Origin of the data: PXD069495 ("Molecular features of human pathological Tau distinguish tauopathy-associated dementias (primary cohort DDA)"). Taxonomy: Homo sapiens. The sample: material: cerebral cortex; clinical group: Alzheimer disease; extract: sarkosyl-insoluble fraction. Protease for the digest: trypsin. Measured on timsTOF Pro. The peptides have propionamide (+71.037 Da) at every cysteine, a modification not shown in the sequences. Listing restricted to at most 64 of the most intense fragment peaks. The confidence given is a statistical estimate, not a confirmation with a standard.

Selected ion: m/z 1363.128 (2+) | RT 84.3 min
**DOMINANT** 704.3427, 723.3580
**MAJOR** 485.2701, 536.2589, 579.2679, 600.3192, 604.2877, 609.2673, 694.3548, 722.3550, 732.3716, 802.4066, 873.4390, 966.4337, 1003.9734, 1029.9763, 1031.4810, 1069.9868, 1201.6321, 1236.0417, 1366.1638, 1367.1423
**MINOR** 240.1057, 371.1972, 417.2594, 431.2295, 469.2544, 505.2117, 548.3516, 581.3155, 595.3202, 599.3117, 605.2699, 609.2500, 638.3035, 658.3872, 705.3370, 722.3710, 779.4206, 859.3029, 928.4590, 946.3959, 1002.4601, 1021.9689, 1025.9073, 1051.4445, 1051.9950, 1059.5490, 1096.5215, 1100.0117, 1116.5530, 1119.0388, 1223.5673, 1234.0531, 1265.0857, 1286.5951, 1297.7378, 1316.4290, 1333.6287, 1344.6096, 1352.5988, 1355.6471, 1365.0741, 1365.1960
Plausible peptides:
- FICTSVPVDADMCAASVAAGGAEELR	fairly high, 90%
Monoisotopic mass: 2724.2557 Da | Matched intensity: 28% | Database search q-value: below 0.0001 | Protein match: Neuronal pentraxin-1 (NPTX1, Q15818) | Organism: Homo sapiens | Observed mass: 2724.241 Da | Residues the ladder does not order: F1-T4, P7-C13, S16-V17, A19-R26
Peak labels: 536.2589 b4; 599.3117 y5-H2O; 605.2699 b5-H2O; 704.3427 b6-H2O; 722.3550 b6; 802.4066 y8; 873.4390 y9; 1002.4601 y20(2+); 1051.9950 y21(2+); 1059.5490 y11; 1201.6321 y13